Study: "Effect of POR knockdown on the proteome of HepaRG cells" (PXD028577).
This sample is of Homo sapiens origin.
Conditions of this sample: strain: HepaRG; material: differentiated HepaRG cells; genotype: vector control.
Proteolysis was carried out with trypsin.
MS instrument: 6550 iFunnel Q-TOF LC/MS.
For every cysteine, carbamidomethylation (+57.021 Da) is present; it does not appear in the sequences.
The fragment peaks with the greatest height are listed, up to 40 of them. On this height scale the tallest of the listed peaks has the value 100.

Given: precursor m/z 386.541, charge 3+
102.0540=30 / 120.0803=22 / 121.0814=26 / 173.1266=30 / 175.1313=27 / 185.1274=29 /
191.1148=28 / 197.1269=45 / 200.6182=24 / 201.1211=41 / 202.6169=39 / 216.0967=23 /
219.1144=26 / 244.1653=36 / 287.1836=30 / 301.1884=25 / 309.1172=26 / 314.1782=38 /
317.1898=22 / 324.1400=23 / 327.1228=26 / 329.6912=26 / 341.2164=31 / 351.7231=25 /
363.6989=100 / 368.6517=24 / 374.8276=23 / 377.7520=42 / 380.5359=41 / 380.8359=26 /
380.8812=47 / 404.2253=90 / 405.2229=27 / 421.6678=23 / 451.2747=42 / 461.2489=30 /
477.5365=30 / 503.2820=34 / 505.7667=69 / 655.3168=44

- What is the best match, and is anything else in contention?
  FAIHDAVSAAR
Confidence: very likely, 95%
Also possible: none

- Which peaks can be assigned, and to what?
  317.1898,y3
404.2253,y4
202.6169,y4^2+
505.7667,y10^2+
219.1144,b2
655.3168,b6
461.2489,y9-H2O^2+
191.1148,a2
380.5359,p-H2O^3+
120.0803,imm F